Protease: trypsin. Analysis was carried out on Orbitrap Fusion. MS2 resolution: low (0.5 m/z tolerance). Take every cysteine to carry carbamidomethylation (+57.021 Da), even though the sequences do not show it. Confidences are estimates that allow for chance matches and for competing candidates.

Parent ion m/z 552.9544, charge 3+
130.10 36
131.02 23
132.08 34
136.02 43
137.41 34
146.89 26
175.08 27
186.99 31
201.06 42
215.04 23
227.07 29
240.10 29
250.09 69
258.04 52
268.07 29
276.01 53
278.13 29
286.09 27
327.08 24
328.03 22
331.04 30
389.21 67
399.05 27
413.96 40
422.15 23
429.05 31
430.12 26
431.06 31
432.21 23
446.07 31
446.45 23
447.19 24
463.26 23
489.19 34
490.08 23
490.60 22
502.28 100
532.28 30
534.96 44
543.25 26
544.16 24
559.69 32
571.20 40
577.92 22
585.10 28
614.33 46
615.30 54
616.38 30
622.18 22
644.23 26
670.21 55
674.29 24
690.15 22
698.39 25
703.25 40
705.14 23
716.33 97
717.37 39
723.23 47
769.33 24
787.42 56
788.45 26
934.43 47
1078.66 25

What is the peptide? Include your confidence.
NYTSQEFATLLLEK
Reliability: almost certain, 99%
Other possibilities: none found

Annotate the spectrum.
[(136.02, "imm Y"), (146.89, "y1"), (250.09, "a2"), (276.01, "y2"), (278.13, "b2"), (389.21, "y3"), (502.28, "y4"), (532.28, "y9^2"), (615.30, "y5"), (690.15, "y12^2"), (698.39, "y6-18"), (705.14, "b6-18"), (716.33, "y6"), (717.37, "y6 M+1"), (723.23, "b6"), (787.42, "y7"), (788.45, "y7 M+1"), (934.43, "y8")]